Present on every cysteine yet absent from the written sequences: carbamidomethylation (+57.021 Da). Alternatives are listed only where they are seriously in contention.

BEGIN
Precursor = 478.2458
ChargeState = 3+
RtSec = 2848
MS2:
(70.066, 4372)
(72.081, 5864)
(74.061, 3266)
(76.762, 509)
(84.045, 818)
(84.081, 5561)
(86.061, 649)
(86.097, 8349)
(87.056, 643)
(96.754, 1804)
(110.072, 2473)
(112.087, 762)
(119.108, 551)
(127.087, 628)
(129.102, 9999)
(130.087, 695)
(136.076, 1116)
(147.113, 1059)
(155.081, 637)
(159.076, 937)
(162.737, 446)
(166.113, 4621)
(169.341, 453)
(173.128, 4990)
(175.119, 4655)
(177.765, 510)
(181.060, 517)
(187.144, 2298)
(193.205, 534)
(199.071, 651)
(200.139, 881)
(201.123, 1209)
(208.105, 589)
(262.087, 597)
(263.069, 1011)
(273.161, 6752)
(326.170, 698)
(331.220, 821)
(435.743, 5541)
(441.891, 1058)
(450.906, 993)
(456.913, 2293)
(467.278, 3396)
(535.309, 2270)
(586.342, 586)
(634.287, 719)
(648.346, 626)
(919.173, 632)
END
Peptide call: M[Oxidation]DTAKPIDVDRR
How sure: 98%
Formula: C58H101N19O21S | Explained intensity: 58% | Bonds covered: 6 of 11 | Protein match: EF-hand domain-containing family member C2 (TRIADDRAFT_56103, B3RTZ8) | Residues: 439-450 | Neutral mass: 1431.716 Da
Peak labels: 70.066 [P immonium], 72.081 [V immonium], 74.061 [T immonium], 84.081 [K-NH3 immonium], 86.097 [L/I immonium], 112.087 [R-NH3 immonium], 166.113 [y2++], 175.119 [y1], 199.071 [b2-CH4SO], 200.139 [int AK], 263.069 [b2], 273.161 [y4++], 326.170 [int PID], 331.220 [y2], 435.743 [y7++], 456.913 [precursor-CH4SO+++], 535.309 [y9++]

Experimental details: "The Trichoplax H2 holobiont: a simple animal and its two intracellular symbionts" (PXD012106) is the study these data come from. Sample source (organism): Trichoplax sp. H2. Conditions of this sample: material: whole animals. Proteins were proteolysed with trypsin. How were the spectra acquired? On Q Exactive, using HCD.